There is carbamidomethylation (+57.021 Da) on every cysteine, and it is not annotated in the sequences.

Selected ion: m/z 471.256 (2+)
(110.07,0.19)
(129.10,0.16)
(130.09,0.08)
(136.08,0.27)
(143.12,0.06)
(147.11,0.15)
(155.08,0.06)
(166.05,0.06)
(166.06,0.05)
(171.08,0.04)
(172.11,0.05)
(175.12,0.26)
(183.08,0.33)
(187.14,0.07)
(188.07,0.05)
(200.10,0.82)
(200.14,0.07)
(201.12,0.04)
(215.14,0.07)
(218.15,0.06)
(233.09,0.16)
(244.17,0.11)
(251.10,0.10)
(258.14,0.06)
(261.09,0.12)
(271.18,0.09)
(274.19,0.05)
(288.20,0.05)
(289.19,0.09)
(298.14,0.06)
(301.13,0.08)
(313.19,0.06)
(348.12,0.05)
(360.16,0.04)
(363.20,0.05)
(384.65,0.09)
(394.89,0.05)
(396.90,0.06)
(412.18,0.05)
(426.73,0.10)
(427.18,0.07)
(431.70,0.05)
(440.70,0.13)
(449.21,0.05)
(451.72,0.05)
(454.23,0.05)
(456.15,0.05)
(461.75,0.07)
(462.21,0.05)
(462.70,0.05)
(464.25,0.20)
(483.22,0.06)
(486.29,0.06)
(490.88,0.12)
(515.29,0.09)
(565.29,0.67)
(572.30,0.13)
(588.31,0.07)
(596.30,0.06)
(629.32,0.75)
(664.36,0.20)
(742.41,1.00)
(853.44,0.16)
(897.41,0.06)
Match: AQLGGPEAAK [99%]
Mods: none | Explained intensity: 51% | Bonds covered: 7 of 9 | Protein: Heat shock protein beta-1 (HSPB1, P04792) | Organism: Homo sapiens | Measured neutral mass: 940.497 Da | Residues whose order the peaks leave open: A1-Q2, P6-E7
Annotation:
y1-H2O: 129.10
y1-NH3: 130.09
y1: 147.11
GP internal: 155.08
a2: 172.11
b2-NH3: 183.08
b2: 200.10
y2-H2O: 200.14
y2-NH3: 201.12
y2: 218.15
y5++: 258.14
y3-H2O: 271.18
y3: 289.19
PEA internal: 298.14
b3: 313.19
y8-NH3++: 363.20
y9-H2O++: 426.73
y5: 515.29
y6: 572.30
y7: 629.32
y8: 742.41
y9-NH3: 853.44

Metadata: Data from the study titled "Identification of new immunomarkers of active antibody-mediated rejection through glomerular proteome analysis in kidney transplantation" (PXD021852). The origin of the sample is Homo sapiens. Fifty glomerular sections laser-microdissected from FFPE biopsies; formalin cross-link reversal, short SDS-PAGE, in-gel trypsin digestion; nanoLC C18 50 cm, 55 min gradient, Orbitrap Fusion Lumos positive DDA HCD; Mascot search, label-free XIC quantification. The sample: material: laser-microdissected glomeruli from FFPE kidney allograft biopsy. Protease for the digest: trypsin. Instrument = Orbitrap Fusion Lumos.